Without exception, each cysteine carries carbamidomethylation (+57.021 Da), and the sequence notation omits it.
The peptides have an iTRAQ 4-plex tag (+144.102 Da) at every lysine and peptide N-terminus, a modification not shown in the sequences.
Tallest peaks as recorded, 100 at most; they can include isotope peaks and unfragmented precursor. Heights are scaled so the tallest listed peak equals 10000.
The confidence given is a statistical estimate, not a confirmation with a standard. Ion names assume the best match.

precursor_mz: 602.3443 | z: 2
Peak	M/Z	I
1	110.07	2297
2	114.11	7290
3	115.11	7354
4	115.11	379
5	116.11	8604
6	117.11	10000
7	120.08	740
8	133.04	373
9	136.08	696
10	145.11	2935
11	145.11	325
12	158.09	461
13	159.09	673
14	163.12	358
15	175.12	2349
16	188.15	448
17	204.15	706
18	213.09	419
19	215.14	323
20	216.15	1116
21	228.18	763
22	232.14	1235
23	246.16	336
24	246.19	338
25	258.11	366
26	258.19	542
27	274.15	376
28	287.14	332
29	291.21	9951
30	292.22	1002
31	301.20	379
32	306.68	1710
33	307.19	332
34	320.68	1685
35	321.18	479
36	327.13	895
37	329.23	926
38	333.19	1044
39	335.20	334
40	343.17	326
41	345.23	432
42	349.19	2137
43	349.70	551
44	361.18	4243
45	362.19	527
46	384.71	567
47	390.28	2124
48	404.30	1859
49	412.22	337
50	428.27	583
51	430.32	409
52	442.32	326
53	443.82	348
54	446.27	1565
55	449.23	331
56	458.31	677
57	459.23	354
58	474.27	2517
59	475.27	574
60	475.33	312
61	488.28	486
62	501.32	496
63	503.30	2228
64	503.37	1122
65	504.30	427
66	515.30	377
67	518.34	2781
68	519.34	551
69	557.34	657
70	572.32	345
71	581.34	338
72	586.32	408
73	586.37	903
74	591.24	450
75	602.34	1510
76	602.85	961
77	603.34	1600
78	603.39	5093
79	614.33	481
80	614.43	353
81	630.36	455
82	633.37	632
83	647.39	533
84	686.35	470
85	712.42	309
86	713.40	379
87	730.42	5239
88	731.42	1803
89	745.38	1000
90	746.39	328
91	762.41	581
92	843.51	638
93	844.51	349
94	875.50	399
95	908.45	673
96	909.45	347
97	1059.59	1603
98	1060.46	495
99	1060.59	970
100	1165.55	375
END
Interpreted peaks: y1 +K 291.21; y2 +L 404.30; y3 +N 518.34; y4 +D 633.37; y5 +P 730.42; y6 +L 843.51; b1 +S 232.14; b2 +E 361.18; b3 +L 474.27; b5 +PD 686.35; y3-NH3 501.32; y5-H2O 712.42; y5-NH3 713.40; b2-H2O 343.17; a1 204.15; a2 333.19; a3 446.27; precursor^2+ 602.34; internal PD 213.09; internal PDN 327.13; intact tag 145.11; reporter 114.11; reporter 115.11; reporter 115.11; reporter 116.11; reporter 117.11; y1 isotope 292.22; b2 isotope 362.19; b3 isotope 475.27; y3 isotope 519.34; y5 isotope 731.42; y6 isotope 844.51
Candidates:
#1 SELPDNLK [0.99]
Modified residues: only the fixed ones; Formula: C47[13C]6H90N12[15N]2O17; Theoretical neutral mass: 1202.6750 Da; Intensity explained: 60%; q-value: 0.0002; Order taken from the database: none

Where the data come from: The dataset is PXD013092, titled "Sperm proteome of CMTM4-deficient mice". Species sampled: Mus musculus. Cmtm4 knockout mice made by CRISPR-Cas9 show male infertility. Sperm proteins from pooled knockout and wild-type mice were compared by iTRAQ-labelled quantitative proteomics. Sample details: material: sperm; itraq mix: Cmtm4 knockout and wild type. Digestion was done with trypsin. The spectra were recorded on Q Exactive.